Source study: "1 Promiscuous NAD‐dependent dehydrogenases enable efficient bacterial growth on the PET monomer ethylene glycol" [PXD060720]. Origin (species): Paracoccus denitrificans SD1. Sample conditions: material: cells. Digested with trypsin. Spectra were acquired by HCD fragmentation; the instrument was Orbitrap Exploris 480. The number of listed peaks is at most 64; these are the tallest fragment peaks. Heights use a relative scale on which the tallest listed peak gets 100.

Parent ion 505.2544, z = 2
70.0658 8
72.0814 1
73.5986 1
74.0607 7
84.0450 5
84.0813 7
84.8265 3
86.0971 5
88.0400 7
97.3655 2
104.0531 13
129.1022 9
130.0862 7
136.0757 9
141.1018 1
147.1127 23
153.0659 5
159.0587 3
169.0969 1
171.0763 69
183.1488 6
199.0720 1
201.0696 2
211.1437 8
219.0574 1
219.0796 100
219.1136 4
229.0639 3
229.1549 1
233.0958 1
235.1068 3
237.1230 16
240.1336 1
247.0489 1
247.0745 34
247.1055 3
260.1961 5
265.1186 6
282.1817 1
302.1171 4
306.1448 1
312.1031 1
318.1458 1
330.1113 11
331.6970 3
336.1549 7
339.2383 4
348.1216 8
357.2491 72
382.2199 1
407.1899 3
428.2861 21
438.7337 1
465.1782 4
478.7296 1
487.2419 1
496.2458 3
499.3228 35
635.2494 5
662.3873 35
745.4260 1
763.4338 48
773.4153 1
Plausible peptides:
1) DMTYAAPLK	confident, 99%
Modified residues: none
Theoretical neutral mass: 1008.4950 Da
Bond coverage: 7 of 8
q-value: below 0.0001
Protein match: DNA-directed RNA polymerase subunit beta (rpoB, A1B015)
Species: Paracoccus denitrificans
Identified fragments:
ion	m/z
y1	147.1127
y2	260.1961
y3	357.2491
y4	428.2861
y5	499.3228
y6	662.3873
y6++	331.6970
y7	763.4338
y7++	382.2199
b2	247.0745
b3	348.1216
y1-H2O	129.1022
y1-NH3	130.0862
y3-H2O	339.2383
y7-H2O	745.4260
y8-H2O++	438.7337
b2-H2O	229.0639
b3-H2O	330.1113
b6-H2O	635.2494
a1	88.0400
a2	219.0796
parent-H2O++	496.2458
int. AP-CO	141.1018
int. AP	169.0969
int. PL-CO	183.1488
int. PL	211.1437
int. MT	233.0958
int. YA	235.1068
int. TY-CO	237.1230
int. AAP	240.1336
int. TY-H2O	247.1055
int. TY	265.1186
int. APL	282.1817
int. YAA	306.1448
int. TYA-H2O	318.1458
int. TYA	336.1549
int. TYAA	407.1899
imm. P	70.0658
imm. T	74.0607
imm. K-NH3	84.0813
imm. L/I	86.0971
imm. M	104.0531
imm. Y	136.0757